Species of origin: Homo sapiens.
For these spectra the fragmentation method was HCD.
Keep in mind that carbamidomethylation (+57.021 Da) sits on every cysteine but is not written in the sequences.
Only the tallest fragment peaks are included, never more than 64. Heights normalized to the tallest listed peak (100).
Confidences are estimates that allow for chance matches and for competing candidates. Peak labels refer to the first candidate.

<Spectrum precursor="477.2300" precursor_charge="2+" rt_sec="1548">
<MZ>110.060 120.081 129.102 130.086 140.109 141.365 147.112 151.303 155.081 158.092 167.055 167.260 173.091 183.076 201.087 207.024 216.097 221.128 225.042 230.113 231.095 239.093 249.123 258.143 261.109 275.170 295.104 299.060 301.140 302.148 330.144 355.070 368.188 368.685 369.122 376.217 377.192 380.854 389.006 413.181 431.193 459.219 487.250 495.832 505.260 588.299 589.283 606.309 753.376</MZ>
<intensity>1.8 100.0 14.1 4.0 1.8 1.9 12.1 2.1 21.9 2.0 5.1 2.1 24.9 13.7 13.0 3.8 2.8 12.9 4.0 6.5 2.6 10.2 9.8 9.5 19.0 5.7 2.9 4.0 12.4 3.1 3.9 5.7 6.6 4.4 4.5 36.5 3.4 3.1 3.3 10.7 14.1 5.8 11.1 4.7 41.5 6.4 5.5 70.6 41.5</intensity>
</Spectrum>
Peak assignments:
120.081  imm. F
606.309  y5
753.376  y6
505.260  y4
376.217  y3
173.091  a2
129.102  y1-H2O
431.193  b4-H2O
183.076  b2-H2O
201.087  b2
221.128  internal FT-CO
147.112  y1
487.250  y4-H2O
249.123  internal FT
258.143  y2-NH3
368.188  y6-H2O²⁺
230.113  internal TQ
588.299  y5-H2O
275.170  y2
589.283  y5-NH3
130.086  y1-NH3
330.144  b3-H2O
377.192  y6²⁺
231.095  internal TE
Putative peptide: EAFTETQK
Estimated confidence: confident, 99%
Mods: none
Elemental formula: C41H64N10O16
Calculated monoisotopic mass: 952.4502 Da
Precursor mass error: -5.0 ppm
Cleavages seen: 6 of 7
Stretches of unproven order: E1-A2